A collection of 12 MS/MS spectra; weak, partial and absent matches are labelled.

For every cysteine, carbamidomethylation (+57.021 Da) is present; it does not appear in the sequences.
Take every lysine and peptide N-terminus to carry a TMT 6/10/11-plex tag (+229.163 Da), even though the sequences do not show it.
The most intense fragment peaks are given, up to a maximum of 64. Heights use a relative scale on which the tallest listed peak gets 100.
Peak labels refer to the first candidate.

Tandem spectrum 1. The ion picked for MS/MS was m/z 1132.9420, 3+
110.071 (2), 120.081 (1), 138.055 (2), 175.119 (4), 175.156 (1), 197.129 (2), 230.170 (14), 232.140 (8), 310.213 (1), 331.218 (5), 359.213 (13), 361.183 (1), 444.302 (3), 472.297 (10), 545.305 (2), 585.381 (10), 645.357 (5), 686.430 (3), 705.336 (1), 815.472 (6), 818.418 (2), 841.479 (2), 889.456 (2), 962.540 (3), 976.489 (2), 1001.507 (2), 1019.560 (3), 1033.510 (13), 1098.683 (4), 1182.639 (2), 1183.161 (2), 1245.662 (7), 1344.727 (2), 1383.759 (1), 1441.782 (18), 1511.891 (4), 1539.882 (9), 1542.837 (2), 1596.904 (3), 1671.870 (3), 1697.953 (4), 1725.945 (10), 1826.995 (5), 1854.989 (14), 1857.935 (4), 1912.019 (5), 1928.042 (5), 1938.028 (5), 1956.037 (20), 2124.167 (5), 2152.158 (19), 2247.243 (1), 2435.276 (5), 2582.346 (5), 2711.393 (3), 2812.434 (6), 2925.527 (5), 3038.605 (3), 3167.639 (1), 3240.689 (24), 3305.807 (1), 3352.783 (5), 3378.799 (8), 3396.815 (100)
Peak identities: 175.119 y1 | 232.140 y2 | 361.183 y3 | 545.305 y5 | 705.336 y6 | 818.418 y7 | 889.456 y8 | 976.489 y9 | 1033.510 y10 | 1245.662 y12 | 1344.727 y13 | 1441.782 y14 | 1542.837 y15 | 1671.870 y16 | 1857.935 y18 | 2435.276 y21 | 2582.346 y22 | 2711.393 y23 | 2812.434 y24 | 2925.527 y25 | 3038.605 y26 | 359.213 b1 | 472.297 b2 | 585.381 b3 | 686.430 b4 | 815.472 b5 | 962.540 b6 | 1019.560 b7 | 1539.882 b9 | 1596.904 b10 | 1725.945 b11 | 1854.989 b12 | 1956.037 b13 | 2152.158 b15 | 1938.028 b13-H2O | 2247.243 b16-H2O | 331.218 a1 | 444.302 a2 | 1511.891 a9 | 1697.953 a11 | 1826.995 a12 | 1928.042 a13 | 2124.167 a15 | 3396.815 precursor | 197.129 internal-PV | 310.213 internal-PVI | 120.081 F immonium | 230.170 whole tag
Best hit: ELLTEFGYKGEETPVIVGSALCALEGR
Chance of being right: 99%

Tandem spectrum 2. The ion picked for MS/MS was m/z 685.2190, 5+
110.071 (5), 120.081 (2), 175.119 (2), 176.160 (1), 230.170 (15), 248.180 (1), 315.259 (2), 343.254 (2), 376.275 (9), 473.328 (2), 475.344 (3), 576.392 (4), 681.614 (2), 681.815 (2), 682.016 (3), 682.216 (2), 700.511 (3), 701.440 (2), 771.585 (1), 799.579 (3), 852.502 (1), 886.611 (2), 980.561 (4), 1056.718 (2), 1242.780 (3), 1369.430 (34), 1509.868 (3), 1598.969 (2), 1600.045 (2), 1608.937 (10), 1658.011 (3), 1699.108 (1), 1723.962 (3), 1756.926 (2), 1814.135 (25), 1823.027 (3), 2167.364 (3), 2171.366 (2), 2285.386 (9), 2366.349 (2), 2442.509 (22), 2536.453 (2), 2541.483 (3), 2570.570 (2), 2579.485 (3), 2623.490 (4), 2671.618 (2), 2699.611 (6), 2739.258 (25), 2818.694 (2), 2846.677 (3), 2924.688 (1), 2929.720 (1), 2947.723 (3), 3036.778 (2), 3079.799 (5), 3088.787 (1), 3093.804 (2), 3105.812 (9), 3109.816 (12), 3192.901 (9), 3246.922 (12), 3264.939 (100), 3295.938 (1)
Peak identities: 376.275 y1 | 475.344 y2 | 576.392 y3 | 852.502 y5 | 980.561 y6 | 1509.868 y9 | 1608.937 y10 | 1723.962 y11 | 1823.027 y12 | 2366.349 y15 | 2536.453 y17 | 2623.490 y18 | 3079.799 y20 | 343.254 b1 | 700.511 b2 | 799.579 b3 | 886.611 b4 | 1056.718 b6 | 1242.780 b8 | 1600.045 b9 | 1699.108 b10 | 1814.135 b11 | 2442.509 b15 | 2570.570 b16 | 2699.611 b17 | 2846.677 b18 | 2947.723 b19 | 2929.720 b19-H2O | 315.259 a1 | 771.585 a3 | 2671.618 a17 | 2818.694 a18 | 681.614 precursor-H2O⁵⁺ | 681.815 precursor-NH3⁵⁺ | 120.081 F immonium | 230.170 whole tag | 682.016 precursor-NH3⁵⁺ iso1 | 682.216 precursor-NH3⁵⁺ iso2
Best hit: IKVSGLGEKVDVGKDQEFTVK
Chance of being right: 99%

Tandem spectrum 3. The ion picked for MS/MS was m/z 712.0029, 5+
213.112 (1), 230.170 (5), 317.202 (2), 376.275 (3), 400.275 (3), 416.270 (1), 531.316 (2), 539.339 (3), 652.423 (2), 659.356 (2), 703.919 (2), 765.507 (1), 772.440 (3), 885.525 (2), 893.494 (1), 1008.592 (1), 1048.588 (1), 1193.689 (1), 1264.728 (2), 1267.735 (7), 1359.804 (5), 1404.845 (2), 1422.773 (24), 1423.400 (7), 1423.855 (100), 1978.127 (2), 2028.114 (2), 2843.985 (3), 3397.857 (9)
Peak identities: 376.275 y1 | 893.494 y5 | 230.170 whole tag
Best hit: KLGEMWSEQSAKDKQPYEQK
Chance of being right: 60%

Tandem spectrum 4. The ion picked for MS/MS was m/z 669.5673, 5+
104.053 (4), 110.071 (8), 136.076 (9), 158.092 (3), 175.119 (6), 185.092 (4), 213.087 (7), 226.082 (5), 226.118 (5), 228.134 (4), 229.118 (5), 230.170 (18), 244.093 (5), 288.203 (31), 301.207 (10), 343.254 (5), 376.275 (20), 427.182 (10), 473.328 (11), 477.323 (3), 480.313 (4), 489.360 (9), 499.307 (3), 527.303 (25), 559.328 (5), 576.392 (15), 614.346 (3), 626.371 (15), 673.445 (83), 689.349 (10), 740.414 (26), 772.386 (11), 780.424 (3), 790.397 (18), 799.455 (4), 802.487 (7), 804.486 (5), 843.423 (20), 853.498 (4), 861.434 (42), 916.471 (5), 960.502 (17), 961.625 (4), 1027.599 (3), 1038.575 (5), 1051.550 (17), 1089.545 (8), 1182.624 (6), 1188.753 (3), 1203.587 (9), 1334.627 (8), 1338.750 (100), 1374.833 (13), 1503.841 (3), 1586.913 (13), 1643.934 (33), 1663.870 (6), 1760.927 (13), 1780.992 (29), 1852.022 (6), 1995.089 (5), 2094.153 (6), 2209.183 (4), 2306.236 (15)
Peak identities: 376.275 y1 | 473.328 y2 | 961.625 y4 | 1188.753 y6 | 1374.833 y7 | 1586.913 y9 | 1643.934 y10 | 1780.992 y11 | 1995.089 y13 | 2094.153 y14 | 2209.183 y15 | 2306.236 y16 | 301.207 b1 | 527.303 b3 | 626.371 b4 | 740.414 b5 | 853.498 b6 | 1038.575 b8 | 499.307 a3 | 427.182 internal-PDVD | 104.053 M immonium | 110.071 H immonium | 230.170 whole tag
Best hit: APEVNLNAPDVDVHGPDWNLKMPK
Chance of being right: 99%

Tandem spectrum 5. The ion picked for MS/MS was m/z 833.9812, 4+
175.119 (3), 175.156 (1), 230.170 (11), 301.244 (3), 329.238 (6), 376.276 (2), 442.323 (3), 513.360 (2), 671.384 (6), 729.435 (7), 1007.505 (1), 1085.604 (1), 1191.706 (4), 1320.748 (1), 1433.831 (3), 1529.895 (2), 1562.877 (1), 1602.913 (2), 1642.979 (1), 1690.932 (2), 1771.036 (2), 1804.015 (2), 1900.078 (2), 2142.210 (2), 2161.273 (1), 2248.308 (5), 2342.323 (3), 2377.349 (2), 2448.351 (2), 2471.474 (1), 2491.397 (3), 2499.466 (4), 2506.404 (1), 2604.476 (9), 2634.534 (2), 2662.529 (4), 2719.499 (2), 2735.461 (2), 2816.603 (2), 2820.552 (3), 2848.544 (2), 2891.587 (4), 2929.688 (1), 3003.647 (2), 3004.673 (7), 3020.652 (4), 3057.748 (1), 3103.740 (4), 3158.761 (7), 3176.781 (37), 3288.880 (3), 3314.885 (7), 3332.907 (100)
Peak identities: 175.119 y1 | 671.384 y6 | 1191.706 y8 | 1320.748 y9 | 1433.831 y10 | 1562.877 y11 | 1690.932 y12 | 1804.015 y13 | 2161.273 y14 | 2248.308 y15 | 2377.349 y16 | 2491.397 y17 | 2604.476 y18 | 2719.499 y19 | 2820.552 y20 | 2891.587 y21 | 3004.673 y22 | 329.238 b1 | 442.323 b2 | 513.360 b3 | 729.435 b5 | 1085.604 b8 | 1529.895 b10 | 1642.979 b11 | 1771.036 b12 | 1900.078 b13 | 2142.210 b15 | 2499.466 b16 | 2662.529 b17 | 2816.603 b19 | 2929.688 b20 | 3057.748 b21 | 301.244 a1 | 2471.474 a16 | 2634.534 a17 | 3332.907 precursor | 230.170 whole tag
Best hit: VIATDINESKLQELEKYPGIQTR
Chance of being right: 99%

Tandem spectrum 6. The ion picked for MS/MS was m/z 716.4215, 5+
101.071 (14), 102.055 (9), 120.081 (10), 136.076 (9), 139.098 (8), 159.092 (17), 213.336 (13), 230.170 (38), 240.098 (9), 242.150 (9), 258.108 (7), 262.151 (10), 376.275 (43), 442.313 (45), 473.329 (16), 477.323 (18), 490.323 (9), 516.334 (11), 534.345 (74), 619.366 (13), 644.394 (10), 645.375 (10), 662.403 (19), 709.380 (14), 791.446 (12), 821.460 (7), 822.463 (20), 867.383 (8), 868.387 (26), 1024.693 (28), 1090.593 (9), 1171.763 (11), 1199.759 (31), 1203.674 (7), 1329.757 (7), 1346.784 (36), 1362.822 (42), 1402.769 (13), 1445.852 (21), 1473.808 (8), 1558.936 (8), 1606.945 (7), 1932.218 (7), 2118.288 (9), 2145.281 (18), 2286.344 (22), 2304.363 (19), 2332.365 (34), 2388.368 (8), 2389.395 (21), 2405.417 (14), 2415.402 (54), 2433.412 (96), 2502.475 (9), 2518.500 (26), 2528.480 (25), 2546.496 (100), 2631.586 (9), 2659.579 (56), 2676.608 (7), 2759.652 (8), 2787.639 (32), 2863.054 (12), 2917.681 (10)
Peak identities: 376.275 y1 | 477.323 y2 | 534.345 y3 | 662.403 y4 | 791.446 y5 | 490.323 b2 | 619.366 b3 | 1346.784 b7 | 1445.852 b8 | 1558.936 b9 | 2332.365 b13 | 2433.412 b14 | 2546.496 b15 | 2659.579 b16 | 2787.639 b17 | 516.334 y3-H2O | 644.394 y4-H2O | 645.375 y4-NH3 | 1329.757 b7-NH3 | 2415.402 b14-H2O | 2528.480 b15-H2O | 2304.363 a13 | 2405.417 a14 | 2518.500 a15 | 2631.586 a16 | 2759.652 a17 | 240.098 internal-EQ-H2O | 242.150 internal-LQ | 258.108 internal-EQ | 101.071 Q immonium | 102.055 E immonium | 120.081 F immonium | 159.092 W immonium | 230.170 whole tag
Best hit: FLEQQNKVLETKWTLLQEQGTK
Chance of being right: 99%

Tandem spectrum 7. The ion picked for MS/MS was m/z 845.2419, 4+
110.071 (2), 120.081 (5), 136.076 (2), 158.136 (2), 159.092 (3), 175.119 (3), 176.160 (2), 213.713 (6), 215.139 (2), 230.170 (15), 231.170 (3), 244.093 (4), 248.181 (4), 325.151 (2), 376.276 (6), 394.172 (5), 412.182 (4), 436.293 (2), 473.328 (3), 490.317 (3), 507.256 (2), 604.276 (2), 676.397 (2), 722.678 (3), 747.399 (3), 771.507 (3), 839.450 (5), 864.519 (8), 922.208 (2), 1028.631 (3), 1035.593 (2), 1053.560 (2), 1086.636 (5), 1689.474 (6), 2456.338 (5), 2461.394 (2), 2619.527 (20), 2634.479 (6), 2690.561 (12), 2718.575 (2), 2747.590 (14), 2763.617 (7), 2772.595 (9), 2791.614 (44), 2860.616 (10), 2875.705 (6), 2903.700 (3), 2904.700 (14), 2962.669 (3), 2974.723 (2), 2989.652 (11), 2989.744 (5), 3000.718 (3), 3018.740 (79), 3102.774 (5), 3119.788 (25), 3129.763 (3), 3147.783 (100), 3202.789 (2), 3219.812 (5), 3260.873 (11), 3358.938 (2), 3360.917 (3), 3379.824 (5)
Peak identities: 231.170 y2 | 436.293 b4²⁺ | 2619.527 b16 | 2690.561 b17 | 2791.614 b18 | 2904.700 b19 | 3018.740 b20 | 3147.783 b21 | 3260.873 b22 | 1035.593 y15-NH3²⁺ | 3000.718 b20-H2O | 3129.763 b21-H2O | 2763.617 a18 | 3119.788 a21 | 1689.474 precursor²⁺ | 215.139 internal-TI | 244.093 internal-NE | 120.081 F immonium | 230.170 whole tag
Best hit: GQKVGEFSGANKEKLEATINELV
Chance of being right: 90%

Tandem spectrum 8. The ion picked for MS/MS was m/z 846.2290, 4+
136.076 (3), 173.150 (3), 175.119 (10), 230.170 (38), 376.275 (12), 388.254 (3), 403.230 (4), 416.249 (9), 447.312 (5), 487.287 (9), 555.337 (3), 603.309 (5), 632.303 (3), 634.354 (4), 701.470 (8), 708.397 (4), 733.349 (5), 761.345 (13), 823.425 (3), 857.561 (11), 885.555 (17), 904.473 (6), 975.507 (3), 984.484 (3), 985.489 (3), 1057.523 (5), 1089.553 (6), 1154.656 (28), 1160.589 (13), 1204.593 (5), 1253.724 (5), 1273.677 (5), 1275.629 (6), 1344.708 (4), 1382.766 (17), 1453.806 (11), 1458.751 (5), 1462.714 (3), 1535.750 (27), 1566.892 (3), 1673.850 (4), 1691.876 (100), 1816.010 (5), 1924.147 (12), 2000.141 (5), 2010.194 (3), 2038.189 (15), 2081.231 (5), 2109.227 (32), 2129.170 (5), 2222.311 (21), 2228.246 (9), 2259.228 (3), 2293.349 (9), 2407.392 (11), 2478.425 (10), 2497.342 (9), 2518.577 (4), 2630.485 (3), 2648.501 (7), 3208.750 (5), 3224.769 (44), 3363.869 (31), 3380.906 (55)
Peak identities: 175.119 y1 | 403.230 y3 | 603.309 y5 | 904.473 y8 | 975.507 y9 | 1089.553 y10 | 1160.589 y11 | 1273.677 y12 | 1344.708 y13 | 1458.751 y14 | 1816.010 y15 | 2000.141 y17 | 2129.170 y18 | 2228.246 y19 | 2497.342 y22 | 701.470 b3 | 885.555 b5 | 1154.656 b8 | 1253.724 b9 | 1382.766 b10 | 1453.806 b11 | 1566.892 b12 | 1924.147 b13 | 2038.189 b14 | 2109.227 b15 | 2222.311 b16 | 2293.349 b17 | 2407.392 b18 | 2478.425 b19 | 2648.501 b21-H2O | 857.561 a5 | 2010.194 a14 | 2081.231 a15 | 230.170 whole tag
Best hit: KGGPSPGDVEAIKNAIANASTLAEVER
Chance of being right: 99%

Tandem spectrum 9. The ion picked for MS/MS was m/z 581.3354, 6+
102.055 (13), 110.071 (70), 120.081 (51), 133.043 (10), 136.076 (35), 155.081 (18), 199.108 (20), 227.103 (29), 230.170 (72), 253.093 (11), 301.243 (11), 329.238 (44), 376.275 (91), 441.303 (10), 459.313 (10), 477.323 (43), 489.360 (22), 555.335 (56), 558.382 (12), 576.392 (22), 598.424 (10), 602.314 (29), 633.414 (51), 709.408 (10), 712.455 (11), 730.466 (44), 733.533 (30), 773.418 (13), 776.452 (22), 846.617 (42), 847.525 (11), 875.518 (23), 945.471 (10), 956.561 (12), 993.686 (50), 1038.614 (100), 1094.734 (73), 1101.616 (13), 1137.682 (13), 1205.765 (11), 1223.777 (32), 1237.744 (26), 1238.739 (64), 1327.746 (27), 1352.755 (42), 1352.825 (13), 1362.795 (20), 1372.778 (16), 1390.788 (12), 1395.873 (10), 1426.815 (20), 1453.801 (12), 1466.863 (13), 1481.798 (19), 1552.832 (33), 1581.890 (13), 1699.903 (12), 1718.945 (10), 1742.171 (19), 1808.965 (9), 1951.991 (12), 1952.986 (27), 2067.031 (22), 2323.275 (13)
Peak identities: 376.275 y1 | 489.360 y2 | 576.392 y3 | 633.414 y4 | 730.466 y5 | 956.561 y7 | 329.238 b1 | 555.335 b3 | 709.408 b5 | 1327.746 b8 | 1426.815 b9 | 558.382 y3-H2O | 712.455 y5-H2O | 1395.873 y9-NH3 | 301.243 a1 | 773.418 internal-PGCTK | 776.452 internal-PGYTK | 875.518 internal-PGYTKV | 102.055 E immonium | 133.043 C(cam) immonium | 136.076 Y immonium | 230.170 whole tag
Best hit: VPEPGCTKVPEPGYTKVPEPGSIK
Chance of being right: 90%

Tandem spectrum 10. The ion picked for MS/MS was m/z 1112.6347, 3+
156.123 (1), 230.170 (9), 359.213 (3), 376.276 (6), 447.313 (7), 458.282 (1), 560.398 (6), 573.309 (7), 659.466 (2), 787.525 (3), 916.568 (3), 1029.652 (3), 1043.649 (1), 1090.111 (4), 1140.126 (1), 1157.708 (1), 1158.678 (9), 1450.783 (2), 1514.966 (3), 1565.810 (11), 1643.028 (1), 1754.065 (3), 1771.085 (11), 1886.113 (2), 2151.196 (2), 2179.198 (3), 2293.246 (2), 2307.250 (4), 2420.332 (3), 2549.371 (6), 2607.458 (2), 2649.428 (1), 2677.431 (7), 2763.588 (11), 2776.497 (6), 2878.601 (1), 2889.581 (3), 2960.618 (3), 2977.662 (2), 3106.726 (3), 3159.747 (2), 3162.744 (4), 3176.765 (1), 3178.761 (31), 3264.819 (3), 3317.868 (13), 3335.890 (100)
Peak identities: 376.276 y1 | 447.313 y2 | 560.398 y3 | 659.466 y4 | 787.525 y5 | 916.568 y6 | 1029.652 y7 | 1157.708 y8 | 1514.966 y9 | 1643.028 y10 | 1771.085 y11 | 1886.113 y12 | 2293.246 y15 | 2763.588 y17 | 2878.601 y18 | 2977.662 y19 | 359.213 b1 | 458.282 b2 | 573.309 b3 | 1043.649 b5 | 1158.678 b6 | 1450.783 b8 | 1565.810 b9 | 2179.198 b12 | 2307.250 b13 | 2420.332 b14 | 2549.371 b15 | 2677.431 b16 | 2776.497 b17 | 2889.581 b18 | 2960.618 b19 | 1754.065 y11-NH3 | 2151.196 a12 | 2649.428 a16 | 3335.890 precursor | 230.170 whole tag
Best hit: EVDLKDYEDQQKQLEQVIAK
Chance of being right: 99%

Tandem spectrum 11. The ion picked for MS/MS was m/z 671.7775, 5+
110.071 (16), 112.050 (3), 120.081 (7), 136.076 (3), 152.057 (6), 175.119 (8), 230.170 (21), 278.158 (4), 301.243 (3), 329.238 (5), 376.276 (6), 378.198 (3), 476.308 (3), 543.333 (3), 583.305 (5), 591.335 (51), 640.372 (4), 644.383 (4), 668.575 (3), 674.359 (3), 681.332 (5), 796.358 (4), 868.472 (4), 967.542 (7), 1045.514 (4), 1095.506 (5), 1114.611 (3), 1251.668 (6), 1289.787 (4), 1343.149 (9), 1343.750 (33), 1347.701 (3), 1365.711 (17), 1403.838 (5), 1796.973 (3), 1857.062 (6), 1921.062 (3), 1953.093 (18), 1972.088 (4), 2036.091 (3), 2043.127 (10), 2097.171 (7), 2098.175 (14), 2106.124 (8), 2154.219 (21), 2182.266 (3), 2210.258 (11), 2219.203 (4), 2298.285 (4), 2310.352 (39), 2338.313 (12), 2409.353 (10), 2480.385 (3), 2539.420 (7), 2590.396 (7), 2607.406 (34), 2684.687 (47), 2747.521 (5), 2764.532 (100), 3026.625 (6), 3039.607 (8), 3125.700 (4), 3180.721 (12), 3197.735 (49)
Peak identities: 175.119 y1 | 1953.093 y11 | 2310.352 y12 | 2539.420 y14 | 2764.532 y16 | 3026.625 y18 | 329.238 b1 | 476.308 b2 | 591.335 b3 | 1045.514 b7 | 3180.721 b18 | 2747.521 y16-NH3 | 301.243 a1 | 120.081 F immonium | 230.170 whole tag
Best hit: VFDPQNDKPSKWWTCFVKR
Chance of being right: 90%

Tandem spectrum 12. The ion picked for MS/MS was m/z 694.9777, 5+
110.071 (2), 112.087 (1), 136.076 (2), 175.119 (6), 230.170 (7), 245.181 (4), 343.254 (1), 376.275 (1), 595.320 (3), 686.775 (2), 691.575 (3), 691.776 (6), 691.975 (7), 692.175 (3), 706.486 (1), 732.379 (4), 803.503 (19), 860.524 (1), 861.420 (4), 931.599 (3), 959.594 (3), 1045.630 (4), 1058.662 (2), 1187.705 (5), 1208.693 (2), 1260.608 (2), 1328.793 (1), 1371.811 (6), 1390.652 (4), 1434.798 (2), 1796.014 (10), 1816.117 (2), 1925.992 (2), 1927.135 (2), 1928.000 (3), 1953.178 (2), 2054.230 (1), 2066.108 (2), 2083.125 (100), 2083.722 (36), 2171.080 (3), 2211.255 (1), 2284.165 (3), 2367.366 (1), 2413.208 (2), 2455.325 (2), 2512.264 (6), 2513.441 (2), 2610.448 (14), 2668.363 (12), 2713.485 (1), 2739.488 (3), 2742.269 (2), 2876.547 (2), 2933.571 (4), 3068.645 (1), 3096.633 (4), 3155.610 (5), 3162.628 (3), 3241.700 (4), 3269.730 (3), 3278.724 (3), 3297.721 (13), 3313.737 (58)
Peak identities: 175.119 y1 | 595.320 y5 | 732.379 y6 | 861.420 y7 | 1260.608 y10 | 2171.080 y16 | 2284.165 y17 | 2413.208 y18 | 2512.264 y19 | 2668.363 y21 | 803.503 b3 | 860.524 b4 | 959.594 b5 | 1058.662 b6 | 1187.705 b7 | 1816.117 b11 | 1953.178 b12 | 2211.255 b14 | 2367.366 b15 | 2610.448 b17 | 2739.488 b18 | 2876.547 b19 | 2933.571 b20 | 3096.633 b21 | 3278.724 b23-H2O | 931.599 a5 | 3068.645 a21 | 691.575 precursor-NH3⁵⁺ | 110.071 H immonium | 112.087 R-NH3 immonium | 136.076 Y immonium | 230.170 whole tag | 691.776 precursor-NH3⁵⁺ iso1 | 691.975 precursor-NH3⁵⁺ iso2 | 692.175 precursor-NH3⁵⁺ iso3
Best hit: TKDGVVEITGKHEERQDEHGYISR
Chance of being right: 99%

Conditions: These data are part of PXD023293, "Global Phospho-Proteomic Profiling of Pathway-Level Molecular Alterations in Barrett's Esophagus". The sample derives from Homo sapiens. Peptides were produced with trypsin as the protease. MS instrument: Q Exactive HF-X. Fragment peaks have been charge-reduced to 1+ wherever their charge could be determined.